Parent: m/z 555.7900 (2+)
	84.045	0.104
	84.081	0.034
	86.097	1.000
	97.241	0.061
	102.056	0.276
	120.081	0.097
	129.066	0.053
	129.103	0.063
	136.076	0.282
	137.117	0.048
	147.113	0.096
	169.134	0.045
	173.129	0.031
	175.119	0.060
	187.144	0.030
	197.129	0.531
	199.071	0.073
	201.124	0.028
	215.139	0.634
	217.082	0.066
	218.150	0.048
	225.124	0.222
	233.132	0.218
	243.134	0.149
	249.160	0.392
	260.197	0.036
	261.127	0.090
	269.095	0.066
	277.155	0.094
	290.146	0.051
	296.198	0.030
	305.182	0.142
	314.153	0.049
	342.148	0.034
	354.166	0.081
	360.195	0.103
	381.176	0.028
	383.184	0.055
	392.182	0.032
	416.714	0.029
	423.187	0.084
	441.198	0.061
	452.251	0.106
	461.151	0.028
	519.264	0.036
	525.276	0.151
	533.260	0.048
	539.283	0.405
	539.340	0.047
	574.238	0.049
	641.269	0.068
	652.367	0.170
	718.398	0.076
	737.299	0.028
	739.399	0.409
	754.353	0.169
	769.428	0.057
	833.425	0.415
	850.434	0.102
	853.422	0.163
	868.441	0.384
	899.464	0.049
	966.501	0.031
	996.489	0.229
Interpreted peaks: y1 = 147.113; y2 = 218.150; y3 = 305.182; y4 = 452.251; y5 = 539.283; y6 = 652.367; y7 = 739.399; y8 = 868.441; b2 = 243.134; y1-H2O = 129.103; y2-NH3 = 201.124; y8-H2O = 850.434; b2-H2O = 225.124; b3-H2O = 354.166; b4-H2O = 441.198; a1 = 102.056; a2 = 215.139; int ES-H2O = 199.071; int ES = 217.082; imm E-H2O = 84.045; imm K-NH3 = 84.081; imm L/I = 86.097; imm F = 120.081
Peptide: EIESLSFSAK (99%)
Modifications: none; Molecular formula: C49H79N11O18; Precursor mass error: +4.5 ppm; Share of listed intensity explained: 53%; Bonds covered: 8 of 9; Precursor neutral mass: 1109.565 Da
Probable second peptide in the scan: IYDSEELLK [z=2] - y2 = 260.197; b2 = 277.155; b3 = 392.182; y6 = 718.398; b6 = 737.299; y7 = 833.425; y8 = 996.489

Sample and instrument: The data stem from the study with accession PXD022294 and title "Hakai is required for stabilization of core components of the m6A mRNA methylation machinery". Biological source: Drosophila melanogaster. Experimental condition: strain: S2R+; material: cells; silac mix: Hakai knockdown (heavy) vs lacZ control knockdown (light), forward. Enzyme used for proteolysis: trypsin. The instrument was Q Exactive Plus, and the fragmentation method was HCD.